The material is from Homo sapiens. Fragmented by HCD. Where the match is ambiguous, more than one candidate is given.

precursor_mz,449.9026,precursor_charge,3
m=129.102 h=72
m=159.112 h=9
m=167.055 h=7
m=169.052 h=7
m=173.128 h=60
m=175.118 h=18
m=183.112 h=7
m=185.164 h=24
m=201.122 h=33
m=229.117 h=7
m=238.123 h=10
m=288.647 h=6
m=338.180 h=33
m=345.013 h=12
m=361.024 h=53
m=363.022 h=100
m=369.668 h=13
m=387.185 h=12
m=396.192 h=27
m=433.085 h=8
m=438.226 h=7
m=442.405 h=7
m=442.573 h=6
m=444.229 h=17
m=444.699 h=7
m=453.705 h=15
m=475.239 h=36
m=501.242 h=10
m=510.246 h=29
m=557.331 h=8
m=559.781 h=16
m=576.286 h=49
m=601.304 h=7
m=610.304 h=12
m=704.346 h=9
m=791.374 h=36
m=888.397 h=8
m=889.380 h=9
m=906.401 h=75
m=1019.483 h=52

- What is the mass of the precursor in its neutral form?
  Evaluating 3 × (m/z − 1.00728) gives 1346.686 Da.

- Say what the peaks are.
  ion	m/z
y1	175.118
y2	338.180
y3	475.239
y3²⁺	238.123
y4	576.286
y4²⁺	288.647
y5	704.346
y6	791.374
y6²⁺	396.192
y7	906.401
y7²⁺	453.705
y8	1019.483
y8²⁺	510.246
y9²⁺	559.781
y10²⁺	610.304
b5	557.331
y6-H2O²⁺	387.185
y7-H2O	888.397
y7-NH3	889.380
y7-H2O²⁺	444.699
y8-H2O²⁺	501.242
y10-H2O²⁺	601.304
parent-NH3³⁺	444.229
int(TV-CO)	173.128
int(TV-H2O)	183.112
int(TV)	201.122
int(ID)	229.117

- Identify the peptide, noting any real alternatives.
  {"KTVIDSQTHYR": "firm"}